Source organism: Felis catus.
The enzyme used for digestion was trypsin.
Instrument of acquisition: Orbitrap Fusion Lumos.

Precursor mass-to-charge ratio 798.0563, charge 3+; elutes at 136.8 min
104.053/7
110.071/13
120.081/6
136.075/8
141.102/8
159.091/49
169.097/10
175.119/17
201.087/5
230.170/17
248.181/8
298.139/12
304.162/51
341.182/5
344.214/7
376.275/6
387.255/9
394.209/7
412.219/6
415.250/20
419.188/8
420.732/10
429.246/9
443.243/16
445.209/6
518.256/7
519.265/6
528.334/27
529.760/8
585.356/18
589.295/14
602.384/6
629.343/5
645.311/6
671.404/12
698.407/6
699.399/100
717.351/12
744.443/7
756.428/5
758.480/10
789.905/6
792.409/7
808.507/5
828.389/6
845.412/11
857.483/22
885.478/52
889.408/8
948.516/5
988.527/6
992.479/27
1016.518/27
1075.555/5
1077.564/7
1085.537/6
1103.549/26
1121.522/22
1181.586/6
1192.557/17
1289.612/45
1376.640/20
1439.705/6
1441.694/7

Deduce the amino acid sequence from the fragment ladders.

Precursor m/z 798.0563, charge 3+, neutral mass 2391.147 Da.

y series (read from the C-terminus; start 19.018, water plus a proton):
y1 175.119: +156.101 = R
y2 304.162: +129.043 = E
y3 419.188: +115.026 = D
y4 518.256: +99.068 = V
y5 589.295: +71.039 = A
y6 717.351: +128.056 = Q
y7 845.412: +128.061 = Q
y8 992.479: +147.067 = F
y9 1121.522: +129.043 = E
y10 1192.557: +71.035 = A
y11 1289.612: +97.055 = P
y12 1376.640: +87.028 = S
Between the last y ion and the whole peptide (MH+): 1015.51 = a gap, not read here

Stepping through the b ions from the N-terminus, beginning from a proton (1.007):
b2 415.250: +414.243 = maybe A + N, or G + Q, after taking off the terminal +229.16; order not shown
b3 528.334: +113.084 = L/I
b4 585.356: +57.022 = G
b5 699.399: +114.043 = N
b6 885.478: +186.079 = W
b7 1016.518: +131.040 = M
b8 1103.549: +87.031 = S

The steps fix [414.243]LGNWMSPAEFQQAVDER, where a mass stands for residues that they leave open. Any L could be I.

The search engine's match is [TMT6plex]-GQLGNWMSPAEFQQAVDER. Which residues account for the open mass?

The gap of 414.243 is [TMT6plex]-GQ, calculated 414.243.
The whole peptide comes to 2391.148 Da, against 2391.147 measured.

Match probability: 99%
Peak assignments:
175.119: y(1)
304.162: y(2)
419.188: y(3)
518.256: y(4)
589.295: y(5)
717.351: y(6)
845.412: y(7)
992.479: y(8)
1121.522: y(9)
1192.557: y(10)
1289.612: y(11)
645.311: y(11)^2+
1376.640: y(12)
415.250: b(2)
528.334: b(3)
585.356: b(4)
699.399: b(5)
885.478: b(6)
1016.518: b(7)
1103.549: b(8)
828.389: y(7)-17
1085.537: b(8)-18
387.255: a(2)
671.404: a(5)
857.483: a(6)
988.527: a(7)
1075.555: a(8)
141.102: PA-28 internal
169.097: PA internal
201.087: AE internal
298.139: PAE internal
445.209: PAEF internal
104.053: immonium M
120.081: immonium F
159.091: immonium W
230.170: tag ion